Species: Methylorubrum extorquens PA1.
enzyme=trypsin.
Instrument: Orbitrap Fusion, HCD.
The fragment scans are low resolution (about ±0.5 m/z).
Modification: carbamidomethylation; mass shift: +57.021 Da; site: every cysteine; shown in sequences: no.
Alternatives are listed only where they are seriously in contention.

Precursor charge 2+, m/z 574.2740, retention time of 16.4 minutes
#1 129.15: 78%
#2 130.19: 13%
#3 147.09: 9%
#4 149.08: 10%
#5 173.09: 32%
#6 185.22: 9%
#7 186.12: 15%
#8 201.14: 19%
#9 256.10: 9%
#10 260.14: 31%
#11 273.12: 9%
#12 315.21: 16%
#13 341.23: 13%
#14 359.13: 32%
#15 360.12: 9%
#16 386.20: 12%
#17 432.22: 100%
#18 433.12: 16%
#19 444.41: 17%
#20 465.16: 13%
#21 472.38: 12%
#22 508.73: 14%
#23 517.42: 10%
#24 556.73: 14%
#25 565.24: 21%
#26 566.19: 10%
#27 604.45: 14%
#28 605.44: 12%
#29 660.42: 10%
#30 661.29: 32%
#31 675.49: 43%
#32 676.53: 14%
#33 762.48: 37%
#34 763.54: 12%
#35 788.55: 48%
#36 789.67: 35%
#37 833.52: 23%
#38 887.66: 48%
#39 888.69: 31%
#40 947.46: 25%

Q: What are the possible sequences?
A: LSNATNDPGMK 0.99

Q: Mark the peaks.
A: y1-H2O at 129.15, y1 at 147.09, a2 at 173.09, b2 at 201.14, y2-H2O at 260.14, b3 at 315.21, b4 at 386.20, y4 at 432.22, y4 iso1 at 433.12, precursor-H2O²⁺ at 565.24, y6 at 661.29, y7 at 762.48, y7 iso1 at 763.54, y8 at 833.52, y9 at 947.46

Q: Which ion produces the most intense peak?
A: Peak at m/z 432.22, assigned y4: the last 4 residues (PGMK), charge 1+.

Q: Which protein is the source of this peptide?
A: Catalase (BK022_07855, A0A1S1P294), residues 169 to 179 (not unique: other genes encoding it, 2).

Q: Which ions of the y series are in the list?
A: y1, y4, y6, y7, y8 and y9.

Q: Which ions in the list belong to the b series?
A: b2, b3 and b4.